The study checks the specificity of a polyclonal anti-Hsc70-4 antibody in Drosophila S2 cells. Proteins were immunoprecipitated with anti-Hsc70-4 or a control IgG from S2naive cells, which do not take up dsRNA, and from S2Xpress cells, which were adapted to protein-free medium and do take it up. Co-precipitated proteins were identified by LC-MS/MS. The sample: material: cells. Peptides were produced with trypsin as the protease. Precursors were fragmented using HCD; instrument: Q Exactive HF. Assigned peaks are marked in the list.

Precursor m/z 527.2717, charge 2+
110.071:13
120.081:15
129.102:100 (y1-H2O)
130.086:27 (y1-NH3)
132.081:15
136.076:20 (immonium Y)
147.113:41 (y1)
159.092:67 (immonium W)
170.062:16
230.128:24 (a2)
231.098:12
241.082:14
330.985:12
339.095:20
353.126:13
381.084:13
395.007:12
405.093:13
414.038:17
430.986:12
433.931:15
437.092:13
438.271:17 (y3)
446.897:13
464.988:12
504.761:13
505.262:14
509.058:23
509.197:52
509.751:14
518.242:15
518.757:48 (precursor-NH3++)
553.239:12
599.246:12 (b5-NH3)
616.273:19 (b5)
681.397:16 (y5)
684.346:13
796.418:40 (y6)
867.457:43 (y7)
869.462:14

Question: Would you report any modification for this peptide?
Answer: None to report.

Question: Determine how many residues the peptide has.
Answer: It contains 8 residues.

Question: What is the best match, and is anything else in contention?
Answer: WADKDYKK
Assignment confidence: firm, 99%
Lower-ranked matches: none in contention

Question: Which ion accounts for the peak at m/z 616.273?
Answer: m/z 616.273 = b5; the first 5 residues (WADKD), charge 1+.

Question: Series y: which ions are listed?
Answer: y1, y3, y5, y6 and y7.

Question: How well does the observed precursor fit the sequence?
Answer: With a calculated m/z of 527.2718, the error comes to -0.2 ppm.